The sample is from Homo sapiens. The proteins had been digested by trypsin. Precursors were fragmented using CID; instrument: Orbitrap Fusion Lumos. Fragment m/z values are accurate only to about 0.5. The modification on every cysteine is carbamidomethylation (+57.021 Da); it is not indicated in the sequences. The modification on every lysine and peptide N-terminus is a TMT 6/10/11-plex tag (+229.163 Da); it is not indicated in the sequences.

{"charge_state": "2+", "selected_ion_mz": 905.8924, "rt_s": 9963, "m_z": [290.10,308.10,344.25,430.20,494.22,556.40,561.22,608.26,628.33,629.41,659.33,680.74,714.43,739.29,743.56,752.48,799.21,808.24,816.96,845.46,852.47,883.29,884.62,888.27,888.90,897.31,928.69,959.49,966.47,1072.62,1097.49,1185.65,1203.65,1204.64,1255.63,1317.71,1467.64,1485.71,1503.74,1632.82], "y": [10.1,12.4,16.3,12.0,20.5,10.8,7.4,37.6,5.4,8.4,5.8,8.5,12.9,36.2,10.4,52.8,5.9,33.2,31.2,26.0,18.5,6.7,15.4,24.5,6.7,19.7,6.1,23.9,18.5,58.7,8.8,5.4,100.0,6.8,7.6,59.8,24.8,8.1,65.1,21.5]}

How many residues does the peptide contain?
It contains 13 residues.

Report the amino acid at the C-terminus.
Cysteine, C.

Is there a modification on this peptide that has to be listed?
Modifications to report: none.

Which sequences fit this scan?
NPDGTMNLMNWEC
Certainty: confident

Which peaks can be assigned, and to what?
308.10,y2 +EC
494.22,y3 +W
608.26,y4 +N
739.29,y5 +M
852.47,y6 +L
966.47,y7 +N
1097.49,y8 +M
1255.63,y10 +GT
1467.64,y12 +PD
344.25,b1 +N
556.40,b3 +PD
714.43,b5 +GT
845.46,b6 +M
959.49,b7 +N
1072.62,b8 +L
1203.65,b9 +M
1317.71,b10 +N
1503.74,b11 +W
1632.82,b12 +E
290.10,y2-H2O
1185.65,b9-H2O
1485.71,b11-H2O
1204.64,b9 13C